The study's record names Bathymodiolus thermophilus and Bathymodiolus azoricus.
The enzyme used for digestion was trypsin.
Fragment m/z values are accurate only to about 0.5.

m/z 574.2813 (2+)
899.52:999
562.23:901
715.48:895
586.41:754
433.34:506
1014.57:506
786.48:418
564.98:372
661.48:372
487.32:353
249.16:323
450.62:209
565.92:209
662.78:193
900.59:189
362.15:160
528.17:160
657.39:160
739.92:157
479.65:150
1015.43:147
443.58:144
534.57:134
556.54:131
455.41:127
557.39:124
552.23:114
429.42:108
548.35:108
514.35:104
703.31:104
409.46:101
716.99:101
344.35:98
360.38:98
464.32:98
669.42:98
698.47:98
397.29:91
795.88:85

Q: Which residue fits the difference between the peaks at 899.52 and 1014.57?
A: Subtraction gives 115.05, which matches the residue mass of aspartate (D) (115.03).

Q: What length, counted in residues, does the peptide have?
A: Its length is 10 residues.

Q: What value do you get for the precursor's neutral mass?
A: Take the m/z, subtract 1.00728, multiply what remains by 2, and you get 1146.548 Da.

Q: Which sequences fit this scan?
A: MLLEVEALDD
Estimated probability: 99%

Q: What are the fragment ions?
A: 249.16 -> y(2), 362.15 -> y(3), 433.34 -> y(4), 562.23 -> y(5), 661.48 -> y(6), 487.32 -> b(4), 586.41 -> b(5), 715.48 -> b(6), 786.48 -> b(7), 899.52 -> b(8), 1014.57 -> b(9), 564.98 -> parent-H2O++, 900.59 -> b(8) M+1, 1015.43 -> b(9) M+1

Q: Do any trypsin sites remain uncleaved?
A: Count: 0.

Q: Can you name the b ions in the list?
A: b4, b5, b6, b7, b8 and b9.

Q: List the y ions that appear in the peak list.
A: y2, y3, y4, y5 and y6.